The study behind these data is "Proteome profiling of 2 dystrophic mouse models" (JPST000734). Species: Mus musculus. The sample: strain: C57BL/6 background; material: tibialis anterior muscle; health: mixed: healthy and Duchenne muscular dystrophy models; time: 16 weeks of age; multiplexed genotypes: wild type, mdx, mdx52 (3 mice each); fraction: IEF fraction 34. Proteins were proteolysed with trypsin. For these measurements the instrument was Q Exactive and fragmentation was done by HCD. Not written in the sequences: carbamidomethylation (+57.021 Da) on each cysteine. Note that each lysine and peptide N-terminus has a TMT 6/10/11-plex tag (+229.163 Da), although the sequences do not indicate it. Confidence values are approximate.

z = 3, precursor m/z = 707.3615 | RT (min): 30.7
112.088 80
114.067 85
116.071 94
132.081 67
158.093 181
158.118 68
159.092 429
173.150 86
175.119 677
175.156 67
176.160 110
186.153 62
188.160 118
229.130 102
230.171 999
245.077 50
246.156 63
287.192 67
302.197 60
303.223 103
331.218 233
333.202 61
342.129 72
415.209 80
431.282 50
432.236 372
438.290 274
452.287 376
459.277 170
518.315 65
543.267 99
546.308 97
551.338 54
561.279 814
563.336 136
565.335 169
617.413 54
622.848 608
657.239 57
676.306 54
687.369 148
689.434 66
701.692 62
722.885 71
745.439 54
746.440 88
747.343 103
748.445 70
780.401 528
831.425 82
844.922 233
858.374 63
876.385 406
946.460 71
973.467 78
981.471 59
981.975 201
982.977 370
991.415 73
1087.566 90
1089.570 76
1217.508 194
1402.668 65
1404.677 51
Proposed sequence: TQSKPEDEADEWAR - confident
Precursor mass error: +1.8 ppm; Cleavages seen: 12 of 13; Source protein: LIM domain-binding protein 3 (Ldb3, Q9JKS4); Residues: 249-262; Neutral mass: 2119.063 Da
Explained peaks:
mz,ion
112.088,immonium R-NH3
158.093,y1-NH3
159.092,immonium W
175.119,y1
229.130,y2-NH3
230.171,cleaved tag
245.077,int ED
246.156,y2
303.223,a1
331.218,b1
342.129,int PED
415.209,y3-NH3
431.282,a2
432.236,y3
452.287,b4++
459.277,b2
518.315,a3
543.267,y4-H2O
546.308,b3
561.279,y4
565.335,b6++
622.848,b7++
657.239,int PEDEAD
676.306,y5
687.369,b8++
701.692,prec-NH3+++
722.885,b9++
747.343,y6
780.401,b10++
844.922,b11++
858.374,y7-H2O
876.385,y7
991.415,y8
1217.508,y10